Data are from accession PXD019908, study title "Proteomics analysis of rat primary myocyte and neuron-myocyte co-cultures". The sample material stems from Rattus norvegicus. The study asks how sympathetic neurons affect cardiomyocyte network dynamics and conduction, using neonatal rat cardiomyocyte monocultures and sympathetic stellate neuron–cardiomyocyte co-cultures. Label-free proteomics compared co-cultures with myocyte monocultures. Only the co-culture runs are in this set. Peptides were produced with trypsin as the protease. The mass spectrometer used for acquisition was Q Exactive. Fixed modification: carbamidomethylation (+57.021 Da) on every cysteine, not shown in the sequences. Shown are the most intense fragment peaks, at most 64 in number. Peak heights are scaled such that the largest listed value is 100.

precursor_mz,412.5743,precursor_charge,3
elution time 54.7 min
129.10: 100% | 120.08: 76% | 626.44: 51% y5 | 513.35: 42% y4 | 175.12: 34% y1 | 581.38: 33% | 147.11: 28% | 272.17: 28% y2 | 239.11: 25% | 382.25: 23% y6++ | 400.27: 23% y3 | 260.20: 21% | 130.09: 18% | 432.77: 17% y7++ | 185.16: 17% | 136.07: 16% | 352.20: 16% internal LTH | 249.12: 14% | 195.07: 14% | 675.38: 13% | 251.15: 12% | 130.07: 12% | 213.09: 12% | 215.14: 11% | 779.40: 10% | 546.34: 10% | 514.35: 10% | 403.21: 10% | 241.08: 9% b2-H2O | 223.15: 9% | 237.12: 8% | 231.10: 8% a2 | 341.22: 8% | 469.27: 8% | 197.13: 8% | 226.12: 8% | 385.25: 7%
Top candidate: EELTHLIKPR
P(correct): 99%
Monoisotopic mass: 1234.7034 Da
Error: -1.9 ppm
Share of listed intensity explained: 33%
Cleavages seen: 7 of 9
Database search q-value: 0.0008